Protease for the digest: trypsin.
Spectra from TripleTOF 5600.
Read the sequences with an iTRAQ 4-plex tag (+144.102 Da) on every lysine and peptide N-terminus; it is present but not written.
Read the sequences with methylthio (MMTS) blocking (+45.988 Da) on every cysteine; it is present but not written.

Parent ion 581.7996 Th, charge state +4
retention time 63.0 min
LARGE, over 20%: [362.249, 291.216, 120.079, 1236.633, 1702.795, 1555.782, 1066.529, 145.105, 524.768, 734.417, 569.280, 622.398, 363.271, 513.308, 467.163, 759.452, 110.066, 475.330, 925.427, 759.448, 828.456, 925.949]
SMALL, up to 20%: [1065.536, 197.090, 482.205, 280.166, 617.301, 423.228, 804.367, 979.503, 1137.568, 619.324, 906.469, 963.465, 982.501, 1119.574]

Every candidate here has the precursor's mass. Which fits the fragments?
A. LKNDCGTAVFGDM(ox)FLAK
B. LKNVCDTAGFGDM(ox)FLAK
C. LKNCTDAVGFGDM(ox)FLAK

LKNDCGTAVFGDM(ox)FLAK, option A. Matched ions (b and y): 11 for A, 7 for B and 7 for C.

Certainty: high
Interpreted peaks: [(291.216, "y1"), (362.249, "y2"), (475.330, "y3"), (622.398, "y4"), (759.452, "b4"), (1066.529, "b7"), (1137.568, "b8"), (569.280, "b8 2+"), (1236.633, "b9"), (1702.795, "b13"), (925.427, "b14 2+"), (524.768, "b7-H2O 2+"), (1119.574, "b8-H2O"), (120.079, "F immonium")]